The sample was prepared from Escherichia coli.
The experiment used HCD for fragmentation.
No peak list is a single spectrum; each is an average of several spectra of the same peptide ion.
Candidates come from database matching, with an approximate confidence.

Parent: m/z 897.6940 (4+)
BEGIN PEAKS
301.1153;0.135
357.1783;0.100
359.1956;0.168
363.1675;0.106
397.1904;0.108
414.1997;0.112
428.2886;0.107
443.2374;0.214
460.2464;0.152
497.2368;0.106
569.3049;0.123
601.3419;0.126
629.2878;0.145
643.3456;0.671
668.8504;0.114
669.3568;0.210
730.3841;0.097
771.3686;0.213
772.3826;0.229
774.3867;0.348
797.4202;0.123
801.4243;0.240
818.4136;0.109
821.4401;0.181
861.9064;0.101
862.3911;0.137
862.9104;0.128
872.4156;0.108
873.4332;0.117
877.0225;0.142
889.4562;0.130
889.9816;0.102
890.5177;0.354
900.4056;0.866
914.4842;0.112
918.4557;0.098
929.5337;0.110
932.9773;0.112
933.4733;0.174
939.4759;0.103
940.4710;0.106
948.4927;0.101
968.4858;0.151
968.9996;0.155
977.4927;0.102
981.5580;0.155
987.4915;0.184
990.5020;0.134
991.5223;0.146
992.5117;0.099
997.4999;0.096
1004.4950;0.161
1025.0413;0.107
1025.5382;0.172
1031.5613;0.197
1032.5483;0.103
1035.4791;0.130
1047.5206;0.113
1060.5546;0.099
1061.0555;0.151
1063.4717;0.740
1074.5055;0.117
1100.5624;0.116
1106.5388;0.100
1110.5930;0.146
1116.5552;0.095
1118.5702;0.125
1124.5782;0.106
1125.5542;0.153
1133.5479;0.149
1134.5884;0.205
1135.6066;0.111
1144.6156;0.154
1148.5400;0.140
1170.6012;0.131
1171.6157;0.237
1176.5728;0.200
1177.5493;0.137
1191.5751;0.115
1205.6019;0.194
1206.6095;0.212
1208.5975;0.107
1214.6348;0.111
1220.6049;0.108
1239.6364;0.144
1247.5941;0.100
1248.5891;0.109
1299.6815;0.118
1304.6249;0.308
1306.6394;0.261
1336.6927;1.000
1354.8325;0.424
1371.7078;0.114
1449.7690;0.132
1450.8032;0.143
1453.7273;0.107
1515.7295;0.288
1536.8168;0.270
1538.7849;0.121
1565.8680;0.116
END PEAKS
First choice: VREEDAAEYIAGYALAN[+0.9840]DVSLPEESFYRPAIK [firm, 99%]
PTMs: deamidation on N17
Explained intensity: 37%
Cleavages seen: 18 of 31
Order not shown by the fragments: V1-D5, N17-V19, S25-R28, P29-K32
What each peak is: 428.2886 -> y4, 981.5580 -> y8, 1110.5930 -> y9, 1239.6364 -> y10, 1336.6927 -> y11, 668.8504 -> y11++, 1449.7690 -> y12, 1536.8168 -> y13, 933.4733 -> y16++, 968.9996 -> y17++, 1025.5382 -> y18++, 1061.0555 -> y19++, 1206.6095 -> y22++, 629.2878 -> b5, 771.3686 -> b7, 900.4056 -> b8, 1063.4717 -> b9, 1176.5728 -> b10, 1247.5941 -> b11, 1304.6249 -> b12, 861.9064 -> b16++, 1133.5479 -> y20-H2O++, 497.2368 -> b4-NH3, 872.4156 -> a8, 1035.4791 -> a9, 363.1675 -> internal-AGYA, 873.4332 -> a8 13C, 1248.5891 -> b11 13C